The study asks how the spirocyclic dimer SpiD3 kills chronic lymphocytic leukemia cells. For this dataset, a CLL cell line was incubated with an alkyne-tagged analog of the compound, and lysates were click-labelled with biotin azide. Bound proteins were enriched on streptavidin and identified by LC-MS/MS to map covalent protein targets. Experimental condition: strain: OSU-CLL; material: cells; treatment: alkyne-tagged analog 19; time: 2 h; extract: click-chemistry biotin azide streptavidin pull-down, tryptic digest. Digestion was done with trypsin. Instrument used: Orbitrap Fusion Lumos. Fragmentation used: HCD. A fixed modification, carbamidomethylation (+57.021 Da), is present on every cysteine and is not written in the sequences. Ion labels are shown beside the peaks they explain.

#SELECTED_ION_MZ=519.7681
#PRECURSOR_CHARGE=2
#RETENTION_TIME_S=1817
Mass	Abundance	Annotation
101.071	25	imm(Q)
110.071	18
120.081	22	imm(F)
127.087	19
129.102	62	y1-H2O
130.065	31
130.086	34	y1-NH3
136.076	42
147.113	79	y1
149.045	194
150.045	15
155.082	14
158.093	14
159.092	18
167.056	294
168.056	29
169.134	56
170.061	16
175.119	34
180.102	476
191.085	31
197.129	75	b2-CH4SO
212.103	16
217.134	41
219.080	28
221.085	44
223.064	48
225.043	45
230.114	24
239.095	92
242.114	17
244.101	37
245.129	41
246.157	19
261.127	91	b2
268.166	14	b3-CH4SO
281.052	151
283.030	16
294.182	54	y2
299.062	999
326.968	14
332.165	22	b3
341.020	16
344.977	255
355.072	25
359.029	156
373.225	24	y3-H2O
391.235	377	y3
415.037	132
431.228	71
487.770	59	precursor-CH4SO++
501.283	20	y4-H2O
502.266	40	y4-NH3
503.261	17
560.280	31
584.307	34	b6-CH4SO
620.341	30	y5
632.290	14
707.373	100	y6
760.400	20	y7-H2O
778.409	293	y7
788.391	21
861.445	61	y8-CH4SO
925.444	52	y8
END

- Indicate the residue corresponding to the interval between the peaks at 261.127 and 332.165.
  They sit 71.038 apart, and that matches alanine (A) (residue mass 71.037).

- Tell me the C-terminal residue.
  Lysine, written K.

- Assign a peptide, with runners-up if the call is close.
  LM[+15.9949]ASTQPFK [near certain, 99%]